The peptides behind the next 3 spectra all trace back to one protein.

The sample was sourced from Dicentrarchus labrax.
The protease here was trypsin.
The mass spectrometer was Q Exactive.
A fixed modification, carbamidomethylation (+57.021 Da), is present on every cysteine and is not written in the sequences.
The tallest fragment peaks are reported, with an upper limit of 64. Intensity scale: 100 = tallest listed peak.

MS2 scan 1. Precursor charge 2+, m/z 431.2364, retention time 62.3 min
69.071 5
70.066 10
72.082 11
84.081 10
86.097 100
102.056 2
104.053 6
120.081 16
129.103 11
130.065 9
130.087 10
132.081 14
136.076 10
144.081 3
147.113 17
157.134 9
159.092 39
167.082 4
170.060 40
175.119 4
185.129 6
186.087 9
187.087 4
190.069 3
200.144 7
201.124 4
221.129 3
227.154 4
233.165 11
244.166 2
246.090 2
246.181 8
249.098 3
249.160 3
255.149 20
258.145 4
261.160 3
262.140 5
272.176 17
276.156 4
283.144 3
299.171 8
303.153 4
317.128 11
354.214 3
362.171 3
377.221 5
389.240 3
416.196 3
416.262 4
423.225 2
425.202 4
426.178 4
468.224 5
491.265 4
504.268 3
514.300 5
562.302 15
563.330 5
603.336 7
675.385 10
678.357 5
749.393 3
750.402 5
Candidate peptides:
* WLANMVK (0.99)
Ion assignments:
imm(V) 72.08
imm(K-NH3) 84.08
imm(L/I) 86.10
imm(M) 104.05
y1-H2O 129.10
y1-NH3 130.09
y1 147.11
int(LA-CO) 157.13
imm(W) 159.09
int(LA) 185.13
int(AN) 186.09
int(NM) 246.09
y2 246.18
a2 272.18
int(LAN) 299.17
int(ANM) 317.13
y3 377.22
int(ANMV) 416.20
b4-NH3 468.22
y4 491.27
y5 562.30
y6 675.39

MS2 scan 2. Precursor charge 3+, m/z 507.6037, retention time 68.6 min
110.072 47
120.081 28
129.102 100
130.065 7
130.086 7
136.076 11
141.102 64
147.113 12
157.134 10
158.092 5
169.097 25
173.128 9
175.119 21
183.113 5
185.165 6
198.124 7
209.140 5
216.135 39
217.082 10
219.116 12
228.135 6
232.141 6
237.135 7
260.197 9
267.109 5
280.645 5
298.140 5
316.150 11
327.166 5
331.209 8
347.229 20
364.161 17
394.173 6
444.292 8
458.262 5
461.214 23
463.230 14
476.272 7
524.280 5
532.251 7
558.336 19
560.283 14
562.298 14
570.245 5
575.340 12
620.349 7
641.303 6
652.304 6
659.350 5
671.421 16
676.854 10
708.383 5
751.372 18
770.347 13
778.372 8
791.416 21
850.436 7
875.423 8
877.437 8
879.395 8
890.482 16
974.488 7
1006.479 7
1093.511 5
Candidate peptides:
* APPEHVVSEVESKI (0.99)
Ion assignments:
imm(H) 110.07
a2 141.10
b2 169.10
y2 260.20
int(VSE-H2O) 298.14
int(VSE) 316.15
y3 347.23
int(PEH) 364.16
y4-H2O 458.26
int(PPEH) 461.21
int(PEHV) 463.23
y4 476.27
b5 532.25
int(PPEHV) 560.28
int(PEHVV) 562.30
y5 575.34
int(PPEHVV) 659.35
y12 2+ 676.85
y7 791.42
y8 890.48
Probably co-isolated: ALEHSNVVINLVGR, charge 3, m/z 507.62; its peaks: y1 175.12, y2 232.14, y3 331.21, y4 444.29, y5 558.34, b6 652.30, y6 671.42, b7 751.37, b8 850.44

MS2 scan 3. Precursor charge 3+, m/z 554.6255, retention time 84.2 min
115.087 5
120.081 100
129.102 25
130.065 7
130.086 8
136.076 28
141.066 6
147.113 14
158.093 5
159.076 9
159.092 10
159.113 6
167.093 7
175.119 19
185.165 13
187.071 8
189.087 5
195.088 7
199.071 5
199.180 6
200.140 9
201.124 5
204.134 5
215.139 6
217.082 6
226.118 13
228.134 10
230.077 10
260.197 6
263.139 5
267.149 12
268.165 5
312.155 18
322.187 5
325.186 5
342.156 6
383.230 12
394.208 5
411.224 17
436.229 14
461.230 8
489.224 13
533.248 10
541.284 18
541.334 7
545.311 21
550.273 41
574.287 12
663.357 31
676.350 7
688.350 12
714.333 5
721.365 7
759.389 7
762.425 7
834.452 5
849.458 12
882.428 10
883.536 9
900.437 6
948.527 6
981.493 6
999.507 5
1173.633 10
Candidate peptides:
* FFGHPQVSVLNGGFR (0.99)
Ion assignments:
imm(F) 120.08
y1-NH3 158.09
int(GH-CO) 167.09
y1 175.12
int(GH) 195.09
int(QV-CO) 200.14
int(PQ) 226.12
int(QV) 228.13
a2 267.15
y2 322.19
int(PQV) 325.19
int(FGH) 342.16
y4 436.23
a4 461.23
b4 489.22
y5-NH3 533.25
y5 550.27
y6 663.36
b6 714.33
y7 762.43
y8 849.46
b8-H2O 882.43
b8 900.44
y9 948.53
b9-H2O 981.49
b9 999.51
y11 1173.63

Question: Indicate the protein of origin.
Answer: Sulfurtransferase (LOC127356753, A0A8C4DUS8).

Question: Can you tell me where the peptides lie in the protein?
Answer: WLANMVK (17-23), FFGHPQVSVLNGGFR (121-135), APPEHVVSEVESKI (286-299).

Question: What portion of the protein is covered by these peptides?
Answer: The protein has 299 residues and they cover 36 of them (12%).